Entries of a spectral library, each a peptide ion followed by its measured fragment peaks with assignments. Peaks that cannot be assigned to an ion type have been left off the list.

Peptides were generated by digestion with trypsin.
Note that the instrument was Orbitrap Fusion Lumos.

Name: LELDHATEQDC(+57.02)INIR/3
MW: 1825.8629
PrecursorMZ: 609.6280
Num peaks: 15
175.119 870 y1
215.139 725 a2
243.134 263 b2
402.246 483 y3
515.331 409 y4
566.262 186 y9-NH3++
675.361 869 y5
679.335 215 b6
790.389 999 y6
901.424 293 y7-NH3
909.431 209 b8
918.454 250 y7
1148.540 309 y9
1219.578 396 y10
1695.771 518 y14-H2O
Confidence in the match: 0.99

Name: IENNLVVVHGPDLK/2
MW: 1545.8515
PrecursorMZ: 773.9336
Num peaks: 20
130.086 143 y1-NH3
147.113 284 y1
215.139 329 a2
225.123 166 b2-H2O
243.134 326 b2
260.196 336 y2
270.108 172 int GPD
342.177 231 int NNL
358.135 155 int ENN
407.168 191 int HGPD
471.219 250 b4
472.275 246 y4
529.297 996 y5
584.301 201 b5
666.353 982 y6
765.421 482 y7
864.489 817 y8
963.556 999 y9
1076.640 230 y10
1304.721 138 y12
Confidence in the match: 0.99

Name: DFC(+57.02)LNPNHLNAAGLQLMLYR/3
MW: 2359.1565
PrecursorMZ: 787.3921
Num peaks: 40
175.119 175 y1
212.103 53 int NP
228.134 44 int LN
235.108 577 a2
242.150 81 int LQ
251.150 56 int HL
263.103 172 b2
274.122 89 int C(+57.02)L
283.143 44 y4-NH3++
321.160 90 y2-NH3
338.183 107 y2
349.163 116 int PNH
365.194 67 int NHL
388.166 110 int C(+57.02)LN
423.135 289 b3
434.247 58 y3-NH3
451.268 164 y3
462.246 77 int PNHL
463.208 52 int NPNH
576.292 179 int PNHLN
582.309 320 y4
647.328 114 int PNHLNA
678.365 56 y5-NH3
695.395 378 y5
806.428 118 y6-NH3
823.457 434 y6
936.537 81 y7
993.558 819 y8
1064.604 335 y9
1135.638 381 y10
1232.663 77 y11-NH3
1249.680 999 y11
1362.769 568 y12
1424.649 87 b13
1482.810 45 y13-NH3
1499.824 405 y13
1693.894 137 y15-NH3
1710.913 225 y15
1807.921 60 y16-NH3
2098.070 67 y18
Confidence in the match: 0.99

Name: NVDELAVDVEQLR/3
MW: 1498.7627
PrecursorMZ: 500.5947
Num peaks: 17
175.119 283 y1
214.119 115 b2
288.204 72 y2
329.146 75 b3
358.161 163 int DEL
416.262 264 y3
429.196 86 int DELA
458.188 148 b4
527.294 91 y4-H2O
528.275 78 y4-NH3
545.304 712 y4
571.278 74 b5
642.310 199 b6
644.373 497 y5
759.401 999 y6
858.468 229 y7
929.507 142 y8
Confidence in the match: 0.99